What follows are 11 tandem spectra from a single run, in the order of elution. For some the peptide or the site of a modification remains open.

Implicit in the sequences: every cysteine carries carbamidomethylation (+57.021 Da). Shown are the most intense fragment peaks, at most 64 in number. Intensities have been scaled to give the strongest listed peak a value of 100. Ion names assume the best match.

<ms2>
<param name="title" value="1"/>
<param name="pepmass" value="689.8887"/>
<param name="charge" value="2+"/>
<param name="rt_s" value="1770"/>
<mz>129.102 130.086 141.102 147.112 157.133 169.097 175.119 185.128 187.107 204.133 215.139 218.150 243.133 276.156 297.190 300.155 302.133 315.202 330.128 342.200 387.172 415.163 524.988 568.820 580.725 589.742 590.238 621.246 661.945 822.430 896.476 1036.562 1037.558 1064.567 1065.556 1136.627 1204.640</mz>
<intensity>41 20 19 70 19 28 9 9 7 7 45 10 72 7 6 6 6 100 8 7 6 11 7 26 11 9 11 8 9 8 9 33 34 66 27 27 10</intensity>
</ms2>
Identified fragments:
147.11,y(1)
218.15,y(2)
315.20,y(3)
1037.56,y(10)
1136.63,y(11)
568.82,y(11)(2+)
243.13,b(2)
342.20,b(3)
896.48,b(8)
1064.57,b(10)
129.10,y(1)-H2O
130.09,y(1)-NH3
297.19,y(3)-H2O
215.14,a(2)
141.10,PA-CO internal
169.10,PA internal
Rank 1: LEVVDRPSPAPAK - high, 99%
Mods: none
Error: +0.9 ppm
Intensity explained: 72%

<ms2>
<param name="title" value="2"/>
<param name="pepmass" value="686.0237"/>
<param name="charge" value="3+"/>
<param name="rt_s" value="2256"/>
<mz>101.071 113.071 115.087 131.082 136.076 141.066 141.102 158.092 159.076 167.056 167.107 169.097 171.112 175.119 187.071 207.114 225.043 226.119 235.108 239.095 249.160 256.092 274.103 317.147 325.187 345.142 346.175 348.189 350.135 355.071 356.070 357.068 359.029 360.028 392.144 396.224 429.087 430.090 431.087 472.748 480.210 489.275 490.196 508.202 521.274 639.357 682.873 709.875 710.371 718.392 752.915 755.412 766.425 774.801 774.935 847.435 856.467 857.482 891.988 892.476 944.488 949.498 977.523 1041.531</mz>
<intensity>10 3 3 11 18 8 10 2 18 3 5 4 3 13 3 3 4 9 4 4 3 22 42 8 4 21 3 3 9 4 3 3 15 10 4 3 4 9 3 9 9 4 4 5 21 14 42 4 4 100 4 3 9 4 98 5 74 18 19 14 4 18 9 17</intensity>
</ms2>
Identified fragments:
175.12,y(1)
639.36,y(12)(2+)
682.87,y(13)(2+)
718.39,y(14)(2+)
774.94,y(15)(2+)
856.47,y(16)(2+)
891.99,y(17)(2+)
949.50,y(18)(2+)
159.08,b(2)
274.10,b(3)
345.14,b(4)
508.20,b(5)
158.09,y(1)-NH3
709.88,y(14)-NH3(2+)
766.43,y(15)-NH3(2+)
141.07,b(2)-H2O
256.09,b(3)-H2O
490.20,b(5)-H2O
131.08,a(2)
317.15,a(4)
480.21,a(5)
187.07,DA internal
207.11,AY-CO internal
235.11,AY internal
348.19,AYL internal
350.14,DAY internal
136.08,immonium Y
710.37,y(14)-NH3(2+) 13C
Rank 1: ASDAYLASGAHRPTPTITAR - fairly high, 90%
Mods: none
Error: -0.2 ppm
Intensity explained: 71%

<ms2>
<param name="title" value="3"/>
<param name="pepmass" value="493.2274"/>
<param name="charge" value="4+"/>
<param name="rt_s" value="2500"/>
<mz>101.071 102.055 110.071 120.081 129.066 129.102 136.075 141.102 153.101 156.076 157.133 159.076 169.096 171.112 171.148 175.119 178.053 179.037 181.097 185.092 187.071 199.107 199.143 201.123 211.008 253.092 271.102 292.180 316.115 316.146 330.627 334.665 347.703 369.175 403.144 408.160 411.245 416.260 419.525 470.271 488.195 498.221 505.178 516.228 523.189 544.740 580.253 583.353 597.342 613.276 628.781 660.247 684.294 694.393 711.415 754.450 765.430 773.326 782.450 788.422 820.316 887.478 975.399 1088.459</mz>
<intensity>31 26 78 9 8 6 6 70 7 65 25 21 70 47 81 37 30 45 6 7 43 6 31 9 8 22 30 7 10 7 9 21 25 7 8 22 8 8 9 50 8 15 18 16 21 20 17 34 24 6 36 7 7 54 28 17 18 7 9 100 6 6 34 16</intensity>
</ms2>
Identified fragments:
156.08,y(1)
271.10,y(2)
408.16,y(3)
523.19,y(4)
660.25,y(5)
330.63,y(5)(2+)
773.33,y(6)
975.40,y(8)
488.20,y(8)(2+)
1088.46,y(9)
544.74,y(9)(2+)
580.25,y(10)(2+)
628.78,y(11)(2+)
419.53,y(11)(3+)
171.11,b(2)
516.23,b(5)
613.28,b(6)
253.09,y(2)-H2O
505.18,y(4)-H2O
153.10,b(2)-H2O
498.22,b(5)-H2O
316.12,GEE internal
316.15,ISD internal
403.14,GEES internal
102.06,immonium E
110.07,immonium H
Rank 1: IGEESPTPAISDLHDHDH - high, 99%
Mods: none
Error: -0.4 ppm
Intensity explained: 36%

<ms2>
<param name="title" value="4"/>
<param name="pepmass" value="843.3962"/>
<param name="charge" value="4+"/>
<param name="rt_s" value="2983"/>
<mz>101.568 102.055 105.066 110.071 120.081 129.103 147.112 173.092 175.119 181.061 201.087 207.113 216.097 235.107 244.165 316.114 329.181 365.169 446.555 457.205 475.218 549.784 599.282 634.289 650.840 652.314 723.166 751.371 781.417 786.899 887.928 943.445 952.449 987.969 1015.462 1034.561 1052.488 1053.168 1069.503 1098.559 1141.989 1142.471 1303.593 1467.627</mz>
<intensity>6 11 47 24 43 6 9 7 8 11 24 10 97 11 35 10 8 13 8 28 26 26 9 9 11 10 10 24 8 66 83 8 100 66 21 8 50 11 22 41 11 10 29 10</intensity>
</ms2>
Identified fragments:
175.12,y(1)
650.84,y(11)(2+)
751.37,y(13)(2+)
786.90,y(14)(2+)
887.93,y(16)(2+)
952.45,y(17)(2+)
987.97,y(18)(2+)
1052.49,y(19)(2+)
216.10,b(2)
329.18,b(3)
634.29,b(13)(2+)
549.78,y(9)-H2O(2+)
173.09,AE-CO internal
201.09,AE internal
316.11,EDA internal
102.06,immonium E
110.07,immonium H
Rank 1: SQLGAIHASSEDAEAESDASNPSRGETVVHYR - fairly high, 90%
Mods: none
Error: +2.9 ppm
Intensity explained: 57%

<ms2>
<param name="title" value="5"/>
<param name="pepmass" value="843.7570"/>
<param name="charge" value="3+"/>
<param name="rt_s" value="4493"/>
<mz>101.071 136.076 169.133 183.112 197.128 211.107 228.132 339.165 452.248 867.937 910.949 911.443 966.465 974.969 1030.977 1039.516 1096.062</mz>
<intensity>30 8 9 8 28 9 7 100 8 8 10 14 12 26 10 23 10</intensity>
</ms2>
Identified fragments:
867.94,y(16)(2+)
1039.52,y(19)(2+)
1096.06,y(20)(2+)
211.11,b(2)
339.17,b(3)
452.25,b(4)
183.11,a(2)
228.13,VQ internal
101.07,immonium Q
Rank 1: (pyro)-QVQLQQSGTELVWPGTSVTLSCK - low, 60%

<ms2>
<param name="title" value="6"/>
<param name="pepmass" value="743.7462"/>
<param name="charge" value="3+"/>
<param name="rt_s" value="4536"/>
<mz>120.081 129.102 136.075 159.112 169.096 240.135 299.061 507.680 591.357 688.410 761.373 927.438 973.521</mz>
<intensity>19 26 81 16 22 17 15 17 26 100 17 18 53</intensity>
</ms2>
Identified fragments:
591.36,y(5)
688.41,y(6)
761.37,b(7)
973.52,b(9)
129.10,y(1)-H2O
169.10,PA internal
240.14,PAA internal
136.08,immonium Y
Rank 1: KSYPDAVVLPAASELPPPLHK - low, 60%

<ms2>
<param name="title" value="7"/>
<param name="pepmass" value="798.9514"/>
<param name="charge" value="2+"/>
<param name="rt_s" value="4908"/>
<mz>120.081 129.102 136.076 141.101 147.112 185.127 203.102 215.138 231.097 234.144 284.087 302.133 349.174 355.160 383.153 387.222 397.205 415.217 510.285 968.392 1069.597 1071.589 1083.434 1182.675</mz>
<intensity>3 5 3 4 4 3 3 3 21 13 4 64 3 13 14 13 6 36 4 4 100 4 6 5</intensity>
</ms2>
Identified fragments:
1069.60,y(10)
1182.68,y(11)
231.10,b(2)
302.13,b(3)
415.22,b(4)
397.21,b(4)-H2O
510.29,b(5)-H2O
203.10,a(2)
387.22,a(4)
185.13,AL internal
215.14,LT internal
Rank 1: TEALIPAPSQISLTR - fairly high, 90%
Mods: none
Error: -0.0 ppm
Intensity explained: 76%

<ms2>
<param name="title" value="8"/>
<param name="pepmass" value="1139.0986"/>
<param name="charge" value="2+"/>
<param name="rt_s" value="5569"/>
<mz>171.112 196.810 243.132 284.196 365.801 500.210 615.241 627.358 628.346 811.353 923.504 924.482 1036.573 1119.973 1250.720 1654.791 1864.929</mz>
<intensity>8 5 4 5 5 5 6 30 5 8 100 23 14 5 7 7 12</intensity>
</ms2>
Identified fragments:
627.36,y(5)
923.50,y(8)
1036.57,y(9)
1250.72,y(11)
1654.79,y(14)
1864.93,y(16)
171.11,b(2)
284.20,b(3)
924.48,y(16)-NH3(2+)
243.13,LE internal
615.24,PLCED internal
Rank 1: VALEPLCEDLTIPAQPQLNR - fairly high, 90%
Mods: only the fixed ones
Error: -0.4 ppm
Intensity explained: 87%

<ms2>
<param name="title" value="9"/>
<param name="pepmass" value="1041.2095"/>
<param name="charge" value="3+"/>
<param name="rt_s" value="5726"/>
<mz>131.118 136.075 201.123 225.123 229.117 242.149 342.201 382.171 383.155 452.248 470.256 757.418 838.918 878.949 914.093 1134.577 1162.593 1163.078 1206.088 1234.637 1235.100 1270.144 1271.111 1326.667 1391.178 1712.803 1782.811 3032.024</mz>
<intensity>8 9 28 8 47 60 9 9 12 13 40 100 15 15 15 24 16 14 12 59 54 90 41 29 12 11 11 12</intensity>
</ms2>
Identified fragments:
757.42,y(7)
878.95,y(17)(2+)
1162.59,y(23)(2+)
1234.64,y(25)(2+)
1270.14,y(26)(2+)
1326.67,y(27)(2+)
229.12,b(2)
342.20,b(3)
470.26,b(4)
452.25,b(4)-H2O
201.12,a(2)
242.15,LQ internal
Rank 1: EVLQIAGSGPNALDRLTEAGASVDPAELTAR - fairly high, 90%
Mods: none
Error: +0.5 ppm
Intensity explained: 65%

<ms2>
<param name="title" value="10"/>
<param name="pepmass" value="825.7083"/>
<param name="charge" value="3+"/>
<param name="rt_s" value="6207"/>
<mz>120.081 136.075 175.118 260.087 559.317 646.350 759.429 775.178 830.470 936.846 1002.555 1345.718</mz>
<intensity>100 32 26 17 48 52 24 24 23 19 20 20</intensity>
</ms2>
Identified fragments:
175.12,y(1)
559.32,y(5)
646.35,y(6)
759.43,y(7)
830.47,y(8)
1002.56,y(10)
260.09,b(3)
120.08,immonium F
136.08,immonium Y
Rank 1: SDGAYADASNQDMFTAALSGLVDR - fairly high, 90%
Mods: none
Error: +0.4 ppm
Intensity explained: 84%

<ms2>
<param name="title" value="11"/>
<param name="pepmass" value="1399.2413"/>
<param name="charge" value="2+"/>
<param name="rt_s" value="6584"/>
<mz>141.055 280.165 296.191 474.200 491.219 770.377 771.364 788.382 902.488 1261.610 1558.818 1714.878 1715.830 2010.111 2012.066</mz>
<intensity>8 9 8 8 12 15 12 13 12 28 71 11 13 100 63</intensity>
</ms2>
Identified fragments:
902.49,y(8)
1261.61,y(11)
1558.82,y(14)
1714.88,y(16)
2010.11,y(19)
491.22,b(5)
788.38,b(8)
474.20,b(5)-NH3
770.38,b(8)-H2O
771.36,b(8)-NH3
Rank 1: FTGANPTVPVVGVPSLPFDVSDLEALR - low, 60%

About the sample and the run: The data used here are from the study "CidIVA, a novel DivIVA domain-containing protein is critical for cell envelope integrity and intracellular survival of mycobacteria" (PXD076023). The study examines the function of DivIVA-domain proteins of Mycobacterium smegmatis, here the interaction partners of Msm5083 in lipid biogenesis. Anti-FLAG immunoprecipitates from a strain expressing 3XFLAG-tagged Msm5083 and from a control strain carrying the empty 3XFLAG vector, both grown 12 h, were compared in four biological replicates each. Recorded for this sample: organism: Mycobacterium smegmatis; material: cell lysate immunoprecipitate; treatment: anti-FLAG pull-down; time: 12 h growth. The digest was prepared with trypsin. Run on orbitrap, fragmented with HCD.